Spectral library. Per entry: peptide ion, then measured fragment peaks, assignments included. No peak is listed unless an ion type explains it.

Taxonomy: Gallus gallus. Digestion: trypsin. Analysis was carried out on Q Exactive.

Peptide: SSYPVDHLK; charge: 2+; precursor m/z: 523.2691
110.07 [13%] immonium H
136.08 [100%] immonium Y
197.13 [4%] int PV
253.09 [4%] int DH
320.13 [6%] b3-H2O
354.71 [20%] y6²⁺
397.26 [8%] y3
449.22 [11%] int PVDH
512.28 [7%] y4
562.30 [11%] int PVDHL
611.35 [7%] y5
690.39 [5%] y6-H2O
708.40 [40%] y6
871.47 [4%] y7
How sure: very high